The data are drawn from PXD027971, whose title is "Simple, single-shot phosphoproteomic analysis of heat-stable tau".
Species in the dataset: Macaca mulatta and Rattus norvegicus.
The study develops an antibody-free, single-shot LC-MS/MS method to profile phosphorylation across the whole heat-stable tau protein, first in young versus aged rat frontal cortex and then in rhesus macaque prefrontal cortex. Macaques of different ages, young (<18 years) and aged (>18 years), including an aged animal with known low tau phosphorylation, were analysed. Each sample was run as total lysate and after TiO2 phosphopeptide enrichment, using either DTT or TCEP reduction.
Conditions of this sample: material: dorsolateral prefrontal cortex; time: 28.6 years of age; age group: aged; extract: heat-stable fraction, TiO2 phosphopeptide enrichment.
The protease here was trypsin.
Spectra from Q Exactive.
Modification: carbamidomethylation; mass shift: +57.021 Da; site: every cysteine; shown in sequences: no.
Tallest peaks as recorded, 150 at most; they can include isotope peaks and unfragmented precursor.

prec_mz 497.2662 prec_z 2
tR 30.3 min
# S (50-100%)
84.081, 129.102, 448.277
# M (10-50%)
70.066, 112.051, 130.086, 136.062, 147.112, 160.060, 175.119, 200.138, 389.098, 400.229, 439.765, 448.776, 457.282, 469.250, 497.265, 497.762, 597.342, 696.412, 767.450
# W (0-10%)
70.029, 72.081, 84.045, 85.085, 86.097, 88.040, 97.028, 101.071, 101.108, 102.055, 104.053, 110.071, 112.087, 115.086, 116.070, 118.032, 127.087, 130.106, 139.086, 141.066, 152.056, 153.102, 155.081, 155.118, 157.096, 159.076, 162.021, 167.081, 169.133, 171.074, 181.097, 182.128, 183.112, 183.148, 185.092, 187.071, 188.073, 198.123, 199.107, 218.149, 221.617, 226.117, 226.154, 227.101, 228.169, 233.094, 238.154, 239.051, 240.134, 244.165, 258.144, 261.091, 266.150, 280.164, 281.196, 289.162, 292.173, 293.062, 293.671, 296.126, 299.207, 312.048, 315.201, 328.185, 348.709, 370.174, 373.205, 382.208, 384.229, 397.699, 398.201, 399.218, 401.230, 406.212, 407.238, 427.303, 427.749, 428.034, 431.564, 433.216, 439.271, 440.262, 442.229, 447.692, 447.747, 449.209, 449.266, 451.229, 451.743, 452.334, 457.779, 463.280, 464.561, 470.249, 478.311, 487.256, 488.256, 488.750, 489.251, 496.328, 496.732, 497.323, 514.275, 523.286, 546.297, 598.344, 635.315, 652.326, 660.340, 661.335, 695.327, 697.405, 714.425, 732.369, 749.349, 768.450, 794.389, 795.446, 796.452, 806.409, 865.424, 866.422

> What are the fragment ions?
y1 175.119
y3 400.229
y5 695.327
y6 794.389
y6 2+ 397.699
y7 865.424
y7 2+ 433.216
b2 200.138
b3 299.207
b4 427.303
y4-H3PO4 469.250
y5-H3PO4 597.342
y6-H3PO4 696.412
y6-H3PO4 2+ 348.709
y7-H3PO4 767.450
y7-H3PO4 2+ 384.229
b2-H2O 182.128
b2-NH3 183.112
b3-H2O 281.196
a1 101.108
prec-H3PO4 2+ 448.277
prec-NH3 2+ 488.750
prec 2+ 497.265
imm P 70.066
imm V 72.081
imm Q-NH3 84.045
imm K-NH3 84.081
imm Q 101.071
imm R-NH3 112.087
imm K-NH3 isotope 85.085
y6 2+ isotope 398.201
y3 isotope 401.230
prec-H3PO4 2+ isotope 448.776
prec-NH3 2+ isotope 489.251
prec 2+ isotope 497.762
y5-H3PO4 isotope 598.344
y7-H3PO4 isotope 768.450
y7 isotope 866.422

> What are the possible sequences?
KAVKS(ph)PQR (0.99)

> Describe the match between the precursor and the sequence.
The error is +1.0 ppm relative to the theoretical m/z of 497.2657.